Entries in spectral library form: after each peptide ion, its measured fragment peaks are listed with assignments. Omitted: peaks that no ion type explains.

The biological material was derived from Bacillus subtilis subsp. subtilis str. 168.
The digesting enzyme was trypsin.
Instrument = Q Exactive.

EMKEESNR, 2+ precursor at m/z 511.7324
175.119 = 0.12 "y(1)+"
233.096 = 0.26 "a(2)+"
376.194 = 0.36 "y(3)+"
381.691 = 0.23 "y(6)++"
500.219 = 0.12 "b(4)-H2O+"
502.727 = 0.27 "precursor-H2O++"
505.236 = 0.42 "y(4)+"
634.280 = 1.00 "y(5)+"
762.376 = 0.28 "y(6)+"
Conf.: 99%

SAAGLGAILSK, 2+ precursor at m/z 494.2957
129.102 = 0.09 "y(1)-H2O+"
130.087 = 0.03 "y(1)-NH3+"
131.082 = 1.00 "a(2)+"
143.081 = 0.04 "int(AA)"
143.118 = 0.04 "int(GL-CO)"
147.113 = 0.08 "y(1)+"
159.077 = 0.96 "b(2)+"
171.113 = 0.03 "int(GL)"
200.103 = 0.03 "int(AAG)"
201.124 = 0.02 "int(LS)"
212.101 = 0.02 "b(3)-H2O+"
216.135 = 0.04 "y(2)-H2O+"
230.114 = 0.14 "b(3)+"
234.145 = 0.18 "y(2)+"
242.150 = 0.15 "int(AGL)"
269.124 = 0.04 "b(4)-H2O+"
287.135 = 0.10 "b(4)+"
299.170 = 0.06 "int(AGLG)"
347.229 = 0.17 "y(3)+"
355.232 = 0.04 "int(LGAI)"
460.315 = 0.04 "y(4)+"
531.350 = 0.05 "y(5)+"
588.372 = 0.40 "y(6)+"
701.451 = 0.05 "y(7)+"
758.478 = 0.26 "y(8)+"
829.515 = 0.33 "y(9)+"
Conf.: 99%

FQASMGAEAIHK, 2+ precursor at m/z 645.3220
101.072 = 0.20 "Q immonium"
104.054 = 0.11 "M immonium"
110.072 = 0.13 "H immonium"
120.081 = 1.00 "F immonium"
129.102 = 0.24 "y(1)-H2O+"
130.087 = 0.15 "y(1)-NH3+"
147.113 = 0.28 "y(1)+"
259.108 = 0.14 "b(2)-NH3+"
266.161 = 0.13 "y(2)-H2O+"
276.134 = 0.54 "b(2)+"
284.172 = 0.25 "y(2)+"
347.172 = 0.10 "b(3)+"
468.288 = 0.12 "y(4)+"
725.395 = 0.11 "y(7)+"
856.434 = 0.08 "y(8)+"
943.464 = 0.12 "y(9)+"
1014.502 = 0.43 "y(10)+"
Conf.: 99%